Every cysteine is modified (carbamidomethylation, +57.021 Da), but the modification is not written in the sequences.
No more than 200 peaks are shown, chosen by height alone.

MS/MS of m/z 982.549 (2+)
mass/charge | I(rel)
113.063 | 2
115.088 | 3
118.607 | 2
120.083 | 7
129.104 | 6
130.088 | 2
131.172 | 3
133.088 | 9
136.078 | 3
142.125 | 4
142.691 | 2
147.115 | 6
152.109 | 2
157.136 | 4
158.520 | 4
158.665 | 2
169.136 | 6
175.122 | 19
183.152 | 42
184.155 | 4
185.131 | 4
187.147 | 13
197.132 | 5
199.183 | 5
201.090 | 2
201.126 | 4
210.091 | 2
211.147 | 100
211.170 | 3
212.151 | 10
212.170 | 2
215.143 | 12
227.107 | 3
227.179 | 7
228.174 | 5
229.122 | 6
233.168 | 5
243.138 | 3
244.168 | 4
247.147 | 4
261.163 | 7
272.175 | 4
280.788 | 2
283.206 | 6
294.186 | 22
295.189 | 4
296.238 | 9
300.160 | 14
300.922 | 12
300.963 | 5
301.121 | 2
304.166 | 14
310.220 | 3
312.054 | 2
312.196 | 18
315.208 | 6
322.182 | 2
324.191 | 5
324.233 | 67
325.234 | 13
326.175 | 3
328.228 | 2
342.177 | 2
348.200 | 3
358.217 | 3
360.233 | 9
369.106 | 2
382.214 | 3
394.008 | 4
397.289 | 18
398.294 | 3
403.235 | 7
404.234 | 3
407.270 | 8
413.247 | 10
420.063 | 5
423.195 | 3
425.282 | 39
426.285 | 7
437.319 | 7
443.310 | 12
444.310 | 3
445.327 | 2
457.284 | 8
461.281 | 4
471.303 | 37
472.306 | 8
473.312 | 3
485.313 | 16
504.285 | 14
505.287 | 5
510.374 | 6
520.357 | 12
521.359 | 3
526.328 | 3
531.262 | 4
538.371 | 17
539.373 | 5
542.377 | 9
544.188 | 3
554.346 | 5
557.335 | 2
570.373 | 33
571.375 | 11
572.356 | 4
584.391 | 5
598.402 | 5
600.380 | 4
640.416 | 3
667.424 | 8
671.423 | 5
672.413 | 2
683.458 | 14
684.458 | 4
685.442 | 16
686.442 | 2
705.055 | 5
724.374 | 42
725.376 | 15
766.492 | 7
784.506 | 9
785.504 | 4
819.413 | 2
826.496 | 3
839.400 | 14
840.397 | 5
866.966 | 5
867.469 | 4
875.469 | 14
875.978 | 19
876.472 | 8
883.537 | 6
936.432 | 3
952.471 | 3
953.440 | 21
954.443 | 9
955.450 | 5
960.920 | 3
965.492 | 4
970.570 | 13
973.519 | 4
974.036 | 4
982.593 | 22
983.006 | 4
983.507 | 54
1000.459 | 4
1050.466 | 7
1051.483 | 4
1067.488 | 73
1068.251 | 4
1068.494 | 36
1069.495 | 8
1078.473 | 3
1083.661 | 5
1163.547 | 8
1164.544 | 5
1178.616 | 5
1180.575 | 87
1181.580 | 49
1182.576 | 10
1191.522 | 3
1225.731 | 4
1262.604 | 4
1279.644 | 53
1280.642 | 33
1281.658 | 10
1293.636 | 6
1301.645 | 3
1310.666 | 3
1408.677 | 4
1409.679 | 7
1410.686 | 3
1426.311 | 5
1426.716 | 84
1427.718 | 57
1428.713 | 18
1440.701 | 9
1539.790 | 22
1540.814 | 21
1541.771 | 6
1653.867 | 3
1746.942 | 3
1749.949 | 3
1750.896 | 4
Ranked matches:
* LTPLIFVINNN(deam)GYTVER, 0.99
Mods: deamidation on N11 | Chemical formula: C90H142N22O27 | Monoisotopic mass: 1963.0415 Da | Cleavages seen: 14 of 16 | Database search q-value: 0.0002 | Neutral mass: 1963.083 Da | Residues whose order the peaks leave open: L1-T2, G12-Y13
Marked peaks: 211.15 int(PL); 1180.58 y10; 1426.72 y12; 1067.49 y9; 324.23 int(PLI); 1427.72 y12 iso1; 1279.64 y11; 1181.58 y10 iso1; 183.15 int(PL-CO); 724.37 y6; 425.28 b4; 471.30 int(PLIF); 1068.49 y9 iso1; 570.37 int(PLIFV); 1280.64 y11 iso1; 1539.79 y13; 294.19 b3-H2O; 953.44 y8; 875.98 y15^2+ iso1; 175.12 y1; 312.20 b3; 1428.71 y12 iso2; 397.29 a4; 538.37 b5; 685.44 b6; 725.38 y6 iso1; 839.40 y7; 683.46 int(PLIFVI); 304.17 y2; 875.47 y15^2+; 504.29 y4; 187.15 a2; 325.23 int(PLI) iso1; 520.36 b5-H2O; 215.14 b2; 571.38 int(PLIFV) iso1; 212.15 int(PL) iso1; 1182.58 y10 iso2; 784.51 b7; 954.44 y8 iso1; 360.23 int(IFV); 472.31 int(PLIF) iso1; 667.42 b6-H2O; 1069.50 y9 iso2; 1163.55 y10-NH3; 407.27 b4-H2O; 1409.68 y12-NH3; 403.24 y3; 120.08 imm(F); 426.29 b4 iso1; 261.16 int(IF); 766.49 b7-H2O; 227.18 int(LI); 1050.47 y9-NH3; 229.12 int(VE); 510.37 a5; 840.40 y7 iso1; 199.18 int(LI-CO); 866.97 y15-NH3^2+; 233.17 int(IF-CO); 505.29 y4 iso1; 955.45 y8 iso2; 539.37 b5 iso1; 197.13 b2-H2O; 1164.54 y10-NH3 iso1; 201.13 int(TV); 974.04 precursor-NH3^2+; 684.46 int(PLIFVI) iso1; 867.47 y15-NH3^2+ iso1; 184.16 int(PL-CO) iso1; 247.15 int(FV); 295.19 b3-H2O iso1; 785.50 b7 iso1; 1749.95 y15; 521.36 b5-H2O iso1; 136.08 imm(Y); 473.31 int(PLIF) iso2; 1410.69 y12-NH3 iso1; 398.29 a4 iso1; 686.44 b6 iso1

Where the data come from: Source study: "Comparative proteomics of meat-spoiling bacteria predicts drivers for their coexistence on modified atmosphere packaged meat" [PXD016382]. Sample details: material: bacterial cells; medium: meat simulation medium; time: exponential growth phase. The sample was digested using trypsin. The spectra come from Q Exactive HF-X, and fragmentation was by HCD.